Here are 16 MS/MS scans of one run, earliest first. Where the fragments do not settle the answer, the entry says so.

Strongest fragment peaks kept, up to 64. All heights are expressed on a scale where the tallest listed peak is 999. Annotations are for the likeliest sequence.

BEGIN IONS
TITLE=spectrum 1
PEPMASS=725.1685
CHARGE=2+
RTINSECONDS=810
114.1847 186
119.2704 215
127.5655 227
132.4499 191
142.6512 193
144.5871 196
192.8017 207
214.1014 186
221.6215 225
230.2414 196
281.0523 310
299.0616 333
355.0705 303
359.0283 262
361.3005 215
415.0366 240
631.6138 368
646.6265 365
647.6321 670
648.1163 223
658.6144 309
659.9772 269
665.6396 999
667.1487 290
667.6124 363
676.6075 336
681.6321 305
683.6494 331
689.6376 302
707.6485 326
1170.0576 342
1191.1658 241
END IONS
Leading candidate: no reliable match
Observed mass: 1448.322 Da

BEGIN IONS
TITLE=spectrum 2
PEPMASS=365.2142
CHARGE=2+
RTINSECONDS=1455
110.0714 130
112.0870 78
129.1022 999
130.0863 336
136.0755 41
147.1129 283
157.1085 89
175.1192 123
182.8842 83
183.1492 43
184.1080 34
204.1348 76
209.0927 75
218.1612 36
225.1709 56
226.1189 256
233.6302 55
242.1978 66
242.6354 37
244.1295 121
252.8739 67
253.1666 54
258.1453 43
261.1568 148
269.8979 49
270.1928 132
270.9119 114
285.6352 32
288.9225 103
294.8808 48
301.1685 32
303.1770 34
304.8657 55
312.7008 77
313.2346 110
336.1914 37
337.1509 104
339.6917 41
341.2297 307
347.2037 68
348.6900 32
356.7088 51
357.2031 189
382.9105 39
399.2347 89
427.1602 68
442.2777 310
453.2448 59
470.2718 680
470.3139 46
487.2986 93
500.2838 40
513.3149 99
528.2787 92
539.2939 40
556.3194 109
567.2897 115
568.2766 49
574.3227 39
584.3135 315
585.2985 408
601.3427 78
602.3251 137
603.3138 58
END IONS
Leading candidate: unknown
Observed mass: 728.414 Da

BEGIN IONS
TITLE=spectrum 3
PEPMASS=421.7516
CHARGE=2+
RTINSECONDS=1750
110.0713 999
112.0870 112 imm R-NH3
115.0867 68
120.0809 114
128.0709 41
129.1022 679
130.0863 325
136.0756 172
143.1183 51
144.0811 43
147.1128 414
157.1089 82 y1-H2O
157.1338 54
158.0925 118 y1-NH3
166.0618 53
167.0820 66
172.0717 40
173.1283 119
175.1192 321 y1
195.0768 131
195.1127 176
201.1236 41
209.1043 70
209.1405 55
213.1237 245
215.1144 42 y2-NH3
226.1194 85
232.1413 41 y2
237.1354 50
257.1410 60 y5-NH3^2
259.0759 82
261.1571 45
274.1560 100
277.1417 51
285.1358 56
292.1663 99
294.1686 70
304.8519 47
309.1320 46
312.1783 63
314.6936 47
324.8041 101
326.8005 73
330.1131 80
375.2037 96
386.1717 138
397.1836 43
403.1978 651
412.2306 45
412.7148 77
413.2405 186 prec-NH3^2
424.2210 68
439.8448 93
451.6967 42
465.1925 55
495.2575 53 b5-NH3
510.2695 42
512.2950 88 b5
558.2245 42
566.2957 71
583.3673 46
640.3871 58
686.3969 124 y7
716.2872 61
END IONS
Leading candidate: RGVQAVGR [likely, 75%]
Observed mass: 841.489 Da

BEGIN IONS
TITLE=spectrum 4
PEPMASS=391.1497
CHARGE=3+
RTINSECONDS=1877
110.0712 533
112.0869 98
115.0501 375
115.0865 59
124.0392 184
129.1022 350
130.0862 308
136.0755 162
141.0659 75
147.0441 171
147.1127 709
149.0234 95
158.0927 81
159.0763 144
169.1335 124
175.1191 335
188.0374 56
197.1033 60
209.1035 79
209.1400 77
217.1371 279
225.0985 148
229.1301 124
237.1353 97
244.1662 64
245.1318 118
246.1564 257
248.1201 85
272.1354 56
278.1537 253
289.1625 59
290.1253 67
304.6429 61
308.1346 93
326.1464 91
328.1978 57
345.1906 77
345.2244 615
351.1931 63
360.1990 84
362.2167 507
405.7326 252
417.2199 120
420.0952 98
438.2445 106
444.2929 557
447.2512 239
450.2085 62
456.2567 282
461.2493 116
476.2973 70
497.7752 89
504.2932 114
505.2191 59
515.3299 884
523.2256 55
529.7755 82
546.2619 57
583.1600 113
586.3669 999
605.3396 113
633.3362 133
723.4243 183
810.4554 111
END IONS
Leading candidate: unidentified
Observed mass: 1170.427 Da
Seems to contain ions of: GGM(+15.99)TSHAAVVAR/3 at m/z 391.53, with b2 115.0501, y1 175.1191, y2 246.1564, y3 345.2244, y4 444.2929, y5 515.3299, y6 586.3669, y7 723.4243, y8 810.4554

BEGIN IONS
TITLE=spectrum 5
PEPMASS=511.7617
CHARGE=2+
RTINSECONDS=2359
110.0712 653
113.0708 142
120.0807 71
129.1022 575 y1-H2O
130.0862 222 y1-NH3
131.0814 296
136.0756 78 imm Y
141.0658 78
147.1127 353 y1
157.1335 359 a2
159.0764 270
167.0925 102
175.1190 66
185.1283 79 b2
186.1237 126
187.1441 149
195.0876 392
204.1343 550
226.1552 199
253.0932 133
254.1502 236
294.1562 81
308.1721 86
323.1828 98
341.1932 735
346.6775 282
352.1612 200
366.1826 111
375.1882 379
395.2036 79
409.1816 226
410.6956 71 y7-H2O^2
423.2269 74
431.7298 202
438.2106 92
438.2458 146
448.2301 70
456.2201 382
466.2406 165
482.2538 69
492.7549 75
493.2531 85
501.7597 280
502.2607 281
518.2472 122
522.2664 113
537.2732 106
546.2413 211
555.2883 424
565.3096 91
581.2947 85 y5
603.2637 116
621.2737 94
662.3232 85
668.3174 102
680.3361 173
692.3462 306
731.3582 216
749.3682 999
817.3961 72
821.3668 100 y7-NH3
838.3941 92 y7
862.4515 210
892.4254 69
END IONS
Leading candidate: AIQEAEAYK [possible, 40%]
Observed mass: 1021.509 Da

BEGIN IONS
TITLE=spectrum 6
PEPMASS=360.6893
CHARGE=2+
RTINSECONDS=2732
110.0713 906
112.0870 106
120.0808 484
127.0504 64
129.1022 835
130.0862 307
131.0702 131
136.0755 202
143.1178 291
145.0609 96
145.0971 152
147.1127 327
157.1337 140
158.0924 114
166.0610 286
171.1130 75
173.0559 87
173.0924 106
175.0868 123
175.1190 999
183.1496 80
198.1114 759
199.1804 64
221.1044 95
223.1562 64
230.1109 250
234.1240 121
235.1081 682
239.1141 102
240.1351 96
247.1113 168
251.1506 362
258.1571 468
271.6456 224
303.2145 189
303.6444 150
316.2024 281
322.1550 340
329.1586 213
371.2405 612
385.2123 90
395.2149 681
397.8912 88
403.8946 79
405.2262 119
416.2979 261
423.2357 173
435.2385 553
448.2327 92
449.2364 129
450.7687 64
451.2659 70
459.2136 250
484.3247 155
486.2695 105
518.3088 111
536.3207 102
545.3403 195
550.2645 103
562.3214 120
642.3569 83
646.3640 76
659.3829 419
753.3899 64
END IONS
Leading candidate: unidentified
Observed mass: 719.364 Da

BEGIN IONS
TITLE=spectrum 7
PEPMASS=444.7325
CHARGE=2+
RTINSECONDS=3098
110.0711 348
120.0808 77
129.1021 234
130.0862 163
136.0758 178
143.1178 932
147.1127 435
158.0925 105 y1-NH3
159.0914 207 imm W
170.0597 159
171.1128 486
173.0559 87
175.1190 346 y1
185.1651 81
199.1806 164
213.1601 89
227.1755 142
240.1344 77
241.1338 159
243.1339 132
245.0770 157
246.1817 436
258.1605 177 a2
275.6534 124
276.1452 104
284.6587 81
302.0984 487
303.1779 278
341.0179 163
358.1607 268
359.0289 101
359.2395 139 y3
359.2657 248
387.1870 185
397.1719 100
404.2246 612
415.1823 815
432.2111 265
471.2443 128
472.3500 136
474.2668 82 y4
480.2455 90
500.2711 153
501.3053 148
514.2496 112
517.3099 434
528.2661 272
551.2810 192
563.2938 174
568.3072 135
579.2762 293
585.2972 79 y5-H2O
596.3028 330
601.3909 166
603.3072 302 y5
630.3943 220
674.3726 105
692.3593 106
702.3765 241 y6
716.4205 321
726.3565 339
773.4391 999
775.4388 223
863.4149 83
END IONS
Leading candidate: WVEDALR [probable, 90%]
Formula: C40H61N11O12; Calculated monoisotopic mass: 887.4501 Da; Explained intensity: 11%; Observed mass: 887.450 Da

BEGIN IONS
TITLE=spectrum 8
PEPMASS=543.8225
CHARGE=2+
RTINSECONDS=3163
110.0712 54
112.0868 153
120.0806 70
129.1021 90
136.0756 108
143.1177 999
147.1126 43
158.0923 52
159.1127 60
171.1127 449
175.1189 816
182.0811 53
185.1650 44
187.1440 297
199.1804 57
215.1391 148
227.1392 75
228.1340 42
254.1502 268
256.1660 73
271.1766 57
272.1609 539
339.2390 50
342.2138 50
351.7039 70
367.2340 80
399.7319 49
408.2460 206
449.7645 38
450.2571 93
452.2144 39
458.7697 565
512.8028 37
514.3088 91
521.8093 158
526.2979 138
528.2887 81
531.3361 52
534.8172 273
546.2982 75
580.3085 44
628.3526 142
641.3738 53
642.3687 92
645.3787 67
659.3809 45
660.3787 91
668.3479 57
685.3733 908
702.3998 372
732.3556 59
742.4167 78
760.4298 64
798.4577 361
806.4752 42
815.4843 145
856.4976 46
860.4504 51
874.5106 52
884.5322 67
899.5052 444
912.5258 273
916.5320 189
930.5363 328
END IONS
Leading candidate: no peptide assigned
Observed mass: 1085.630 Da

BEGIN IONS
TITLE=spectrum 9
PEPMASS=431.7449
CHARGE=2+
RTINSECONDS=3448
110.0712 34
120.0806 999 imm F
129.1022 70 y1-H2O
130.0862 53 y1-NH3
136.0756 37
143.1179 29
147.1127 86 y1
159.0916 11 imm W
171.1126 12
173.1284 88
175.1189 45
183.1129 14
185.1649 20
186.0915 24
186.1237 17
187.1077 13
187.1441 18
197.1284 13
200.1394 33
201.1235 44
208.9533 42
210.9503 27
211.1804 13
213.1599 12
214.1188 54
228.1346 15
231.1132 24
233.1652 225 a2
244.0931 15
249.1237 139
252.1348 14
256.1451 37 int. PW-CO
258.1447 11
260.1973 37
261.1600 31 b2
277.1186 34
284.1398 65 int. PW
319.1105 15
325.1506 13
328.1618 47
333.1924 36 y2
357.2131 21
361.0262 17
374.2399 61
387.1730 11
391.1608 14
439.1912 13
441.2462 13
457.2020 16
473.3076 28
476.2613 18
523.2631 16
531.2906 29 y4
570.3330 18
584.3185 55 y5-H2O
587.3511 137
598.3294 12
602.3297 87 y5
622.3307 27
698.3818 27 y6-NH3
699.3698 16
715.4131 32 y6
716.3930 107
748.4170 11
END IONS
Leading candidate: FIATPWK [likely, 70%]
Observed mass: 861.475 Da

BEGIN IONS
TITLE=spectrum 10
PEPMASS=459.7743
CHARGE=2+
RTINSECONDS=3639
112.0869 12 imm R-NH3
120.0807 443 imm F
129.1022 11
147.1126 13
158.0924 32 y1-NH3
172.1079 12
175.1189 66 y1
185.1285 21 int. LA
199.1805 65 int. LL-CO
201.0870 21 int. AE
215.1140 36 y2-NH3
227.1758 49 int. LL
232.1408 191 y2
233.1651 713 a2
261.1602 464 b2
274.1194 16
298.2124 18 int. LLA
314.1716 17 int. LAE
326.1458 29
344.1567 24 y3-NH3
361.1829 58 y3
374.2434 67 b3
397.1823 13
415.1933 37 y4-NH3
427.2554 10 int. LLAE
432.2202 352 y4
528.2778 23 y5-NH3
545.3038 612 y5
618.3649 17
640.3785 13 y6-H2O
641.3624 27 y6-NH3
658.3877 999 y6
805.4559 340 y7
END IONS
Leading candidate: IFLLAEGR [confident, 99%]
Formula: C43H71N11O11; Calculated monoisotopic mass: 917.5335 Da; Explained intensity: 98%; Observed mass: 917.534 Da

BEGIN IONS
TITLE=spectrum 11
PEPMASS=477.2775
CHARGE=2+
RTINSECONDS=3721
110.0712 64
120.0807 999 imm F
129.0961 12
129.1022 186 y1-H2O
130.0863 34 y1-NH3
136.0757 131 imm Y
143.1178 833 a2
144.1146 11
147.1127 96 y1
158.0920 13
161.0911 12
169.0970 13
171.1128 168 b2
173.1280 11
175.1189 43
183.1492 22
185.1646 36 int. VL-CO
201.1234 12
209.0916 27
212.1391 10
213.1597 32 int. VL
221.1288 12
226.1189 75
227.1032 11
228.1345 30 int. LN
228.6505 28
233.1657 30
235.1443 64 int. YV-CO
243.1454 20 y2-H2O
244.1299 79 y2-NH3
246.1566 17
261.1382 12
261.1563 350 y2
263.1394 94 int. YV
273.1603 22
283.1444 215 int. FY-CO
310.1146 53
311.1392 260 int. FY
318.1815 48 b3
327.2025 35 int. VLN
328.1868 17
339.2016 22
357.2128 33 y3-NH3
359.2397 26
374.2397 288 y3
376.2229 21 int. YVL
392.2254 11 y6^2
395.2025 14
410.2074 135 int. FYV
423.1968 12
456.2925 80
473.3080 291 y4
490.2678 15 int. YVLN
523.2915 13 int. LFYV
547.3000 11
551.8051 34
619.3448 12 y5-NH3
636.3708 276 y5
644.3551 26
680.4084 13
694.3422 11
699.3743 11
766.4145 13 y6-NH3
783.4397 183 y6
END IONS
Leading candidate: GLFYVLNK [confident, 98%]
Formula: C47H72N10O11; Calculated monoisotopic mass: 952.5382 Da; Explained intensity: 86%; Observed mass: 952.540 Da

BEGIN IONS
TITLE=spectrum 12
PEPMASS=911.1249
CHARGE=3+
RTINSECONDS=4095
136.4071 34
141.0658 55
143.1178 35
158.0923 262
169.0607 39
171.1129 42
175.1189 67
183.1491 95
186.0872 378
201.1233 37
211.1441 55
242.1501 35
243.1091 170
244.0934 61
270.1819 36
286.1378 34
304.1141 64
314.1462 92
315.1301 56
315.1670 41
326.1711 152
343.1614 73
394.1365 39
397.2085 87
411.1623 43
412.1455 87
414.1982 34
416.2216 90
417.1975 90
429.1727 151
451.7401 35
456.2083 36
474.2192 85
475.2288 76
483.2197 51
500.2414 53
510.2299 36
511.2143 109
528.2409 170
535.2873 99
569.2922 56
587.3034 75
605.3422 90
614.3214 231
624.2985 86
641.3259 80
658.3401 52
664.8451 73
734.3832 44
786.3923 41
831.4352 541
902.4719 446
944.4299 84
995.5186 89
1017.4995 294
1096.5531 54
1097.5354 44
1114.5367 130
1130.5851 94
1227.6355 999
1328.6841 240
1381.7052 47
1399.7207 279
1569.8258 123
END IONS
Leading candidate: no reliable match
Observed mass: 2730.353 Da

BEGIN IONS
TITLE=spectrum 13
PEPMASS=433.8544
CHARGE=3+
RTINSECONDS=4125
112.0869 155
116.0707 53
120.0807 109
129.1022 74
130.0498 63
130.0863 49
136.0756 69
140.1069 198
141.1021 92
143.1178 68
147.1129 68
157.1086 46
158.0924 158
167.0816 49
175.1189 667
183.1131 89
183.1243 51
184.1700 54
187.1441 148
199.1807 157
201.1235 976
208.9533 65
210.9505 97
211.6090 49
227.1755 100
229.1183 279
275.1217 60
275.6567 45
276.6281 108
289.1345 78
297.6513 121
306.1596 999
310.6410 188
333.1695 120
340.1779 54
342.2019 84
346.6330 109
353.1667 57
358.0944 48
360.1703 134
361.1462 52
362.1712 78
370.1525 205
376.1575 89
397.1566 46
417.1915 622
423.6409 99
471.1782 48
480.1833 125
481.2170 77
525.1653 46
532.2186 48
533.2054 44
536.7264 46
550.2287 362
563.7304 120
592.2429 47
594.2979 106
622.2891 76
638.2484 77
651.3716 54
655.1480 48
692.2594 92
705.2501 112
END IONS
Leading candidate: unknown
Observed mass: 1298.541 Da

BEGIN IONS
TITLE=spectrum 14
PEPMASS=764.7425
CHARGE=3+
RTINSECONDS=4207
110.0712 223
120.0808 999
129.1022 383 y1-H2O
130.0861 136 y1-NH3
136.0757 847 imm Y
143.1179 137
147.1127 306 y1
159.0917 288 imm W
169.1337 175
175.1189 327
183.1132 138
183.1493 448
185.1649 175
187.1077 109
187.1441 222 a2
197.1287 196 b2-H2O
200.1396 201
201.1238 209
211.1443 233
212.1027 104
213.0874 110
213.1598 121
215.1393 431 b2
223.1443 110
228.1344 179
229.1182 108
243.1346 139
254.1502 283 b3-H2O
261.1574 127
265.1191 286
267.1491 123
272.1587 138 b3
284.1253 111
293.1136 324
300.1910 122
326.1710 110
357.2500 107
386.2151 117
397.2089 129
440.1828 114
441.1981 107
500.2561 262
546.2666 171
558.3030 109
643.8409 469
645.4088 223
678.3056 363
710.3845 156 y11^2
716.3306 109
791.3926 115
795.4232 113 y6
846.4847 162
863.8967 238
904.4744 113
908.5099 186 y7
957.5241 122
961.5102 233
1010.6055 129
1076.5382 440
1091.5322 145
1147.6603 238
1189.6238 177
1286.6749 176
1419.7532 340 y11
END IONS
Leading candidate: ITGLTAGASTPDWIIEEVYKK [probable, 90%]
Formula: C105H166N24O33; Calculated monoisotopic mass: 2291.2049 Da; Explained intensity: 29%; Observed mass: 2291.206 Da

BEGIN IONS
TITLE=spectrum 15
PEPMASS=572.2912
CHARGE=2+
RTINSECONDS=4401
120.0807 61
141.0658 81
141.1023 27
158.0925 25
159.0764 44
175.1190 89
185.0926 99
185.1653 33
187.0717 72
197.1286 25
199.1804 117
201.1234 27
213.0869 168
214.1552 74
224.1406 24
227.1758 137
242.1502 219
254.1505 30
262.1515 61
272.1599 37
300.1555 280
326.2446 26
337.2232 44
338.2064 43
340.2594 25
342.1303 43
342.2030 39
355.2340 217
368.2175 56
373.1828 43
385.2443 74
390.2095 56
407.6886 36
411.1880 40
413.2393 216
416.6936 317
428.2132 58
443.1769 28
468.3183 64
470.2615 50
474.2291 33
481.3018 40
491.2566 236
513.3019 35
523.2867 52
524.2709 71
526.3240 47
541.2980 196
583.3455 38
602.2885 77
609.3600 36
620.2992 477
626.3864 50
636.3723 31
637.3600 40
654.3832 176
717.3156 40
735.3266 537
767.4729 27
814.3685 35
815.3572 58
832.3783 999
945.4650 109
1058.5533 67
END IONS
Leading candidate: unidentified
Observed mass: 1142.568 Da
Seems to contain ions of: ADLIQILLPDETQSR/3 at m/z 571.31, with y1 175.1190, b2 187.0717, y2 262.1515, b3 300.1555, y3 390.2095, b4 413.2393, y4 491.2566, b5 541.2980, y5 620.2992, b6 654.3832, y6 735.3266, y7 832.3783, y8 945.4650, y9 1058.5533

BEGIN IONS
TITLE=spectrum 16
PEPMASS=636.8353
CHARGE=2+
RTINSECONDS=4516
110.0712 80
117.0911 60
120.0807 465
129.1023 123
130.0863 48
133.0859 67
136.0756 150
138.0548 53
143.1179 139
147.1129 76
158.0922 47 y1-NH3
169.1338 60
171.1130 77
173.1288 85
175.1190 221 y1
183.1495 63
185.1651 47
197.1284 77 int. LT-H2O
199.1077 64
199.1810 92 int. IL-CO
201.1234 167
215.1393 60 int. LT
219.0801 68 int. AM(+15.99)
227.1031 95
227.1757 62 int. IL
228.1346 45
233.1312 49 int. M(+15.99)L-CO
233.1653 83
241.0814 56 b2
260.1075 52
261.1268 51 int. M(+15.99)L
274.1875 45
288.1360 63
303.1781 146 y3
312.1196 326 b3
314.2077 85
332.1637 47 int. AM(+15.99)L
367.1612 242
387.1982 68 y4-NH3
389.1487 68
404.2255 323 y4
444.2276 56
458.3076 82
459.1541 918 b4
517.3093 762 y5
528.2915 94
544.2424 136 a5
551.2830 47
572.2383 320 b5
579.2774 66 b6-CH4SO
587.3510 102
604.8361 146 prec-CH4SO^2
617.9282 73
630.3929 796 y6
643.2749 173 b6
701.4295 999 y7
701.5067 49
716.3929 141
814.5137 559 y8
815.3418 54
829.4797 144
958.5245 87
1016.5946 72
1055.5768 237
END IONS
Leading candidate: (-17.03)-QEAM(+15.99)LAILTGAR [confident, 99%]
Formula: C54H93N15O18S; Calculated monoisotopic mass: 1271.6544 Da; Explained intensity: 63%; Observed mass: 1271.656 Da
Another precursor seems to contribute: SLILVGMAAPELEEIAVR/3 at m/z 637.69, with b2 201.1234, y2 274.1875, b3 314.2077, y4 458.3076, y5 587.3510, y6 716.3929, y7 829.4797, y8 958.5245, y9 1055.5768

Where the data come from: Organism: Dehalobacter restrictus. Sonication lysis, ultracentrifugation into soluble and membrane fractions, RapiGest, reduction/alkylation, Trypsin/LysC digestion, C18 stage tip; nanoLC C18 150 min gradient on Orbitrap Exploris 480, DDA top10 HCD. Digestion of the proteins employed trypsin. These are HCD spectra acquired on Orbitrap Exploris 480.